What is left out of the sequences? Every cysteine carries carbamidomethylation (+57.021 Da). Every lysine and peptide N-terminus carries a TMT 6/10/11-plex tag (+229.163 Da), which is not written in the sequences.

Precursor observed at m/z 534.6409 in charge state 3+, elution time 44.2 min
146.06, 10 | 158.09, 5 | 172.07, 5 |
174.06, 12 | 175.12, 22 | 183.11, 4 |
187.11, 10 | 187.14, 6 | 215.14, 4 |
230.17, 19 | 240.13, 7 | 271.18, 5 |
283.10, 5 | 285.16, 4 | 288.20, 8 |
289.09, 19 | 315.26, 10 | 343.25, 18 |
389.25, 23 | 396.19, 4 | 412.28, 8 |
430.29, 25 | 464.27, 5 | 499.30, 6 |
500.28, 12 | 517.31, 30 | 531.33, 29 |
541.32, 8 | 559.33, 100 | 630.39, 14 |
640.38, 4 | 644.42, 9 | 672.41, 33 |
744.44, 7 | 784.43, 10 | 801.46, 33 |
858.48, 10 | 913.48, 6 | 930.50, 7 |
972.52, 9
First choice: ISELEGNLQTLR (confidence 99%)
PTMs: only the fixed ones
Error: +1.3 ppm
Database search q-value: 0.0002
Source protein: Neurabin-2 (Ppp1r9b, O35274)
Position in protein: 801-812
Precursor neutral mass: 1600.901 Da
Order not fixed by the main ion series: none
Interpreted peaks:
mz,ion
158.09,y1-NH3
172.07,internal GN
175.12,y1
187.14,internal TL-CO
215.14,internal TL
230.17,whole tag
271.18,y2-NH3
285.16,internal GNL
288.20,y2
315.26,a1
343.25,b1
389.25,y3
412.28,b2-H2O
430.29,b2
499.30,y4-H2O
500.28,y4-NH3
517.31,y4
531.33,a3
541.32,b3-H2O
559.33,b3
630.39,y5
644.42,a4
672.41,b4
744.44,y6
784.43,y7-NH3
801.46,b5
858.48,b6
913.48,y8-NH3
930.50,y8
972.52,b7

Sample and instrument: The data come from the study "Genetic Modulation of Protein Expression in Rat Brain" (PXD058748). The sample was obtained from Rattus norvegicus. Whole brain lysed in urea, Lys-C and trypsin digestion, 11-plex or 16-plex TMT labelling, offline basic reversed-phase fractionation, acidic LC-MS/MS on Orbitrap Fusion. Experimental condition: material: whole brain. The digesting enzyme was trypsin. The fragmentation method was HCD, and the measurements were made on Orbitrap Fusion.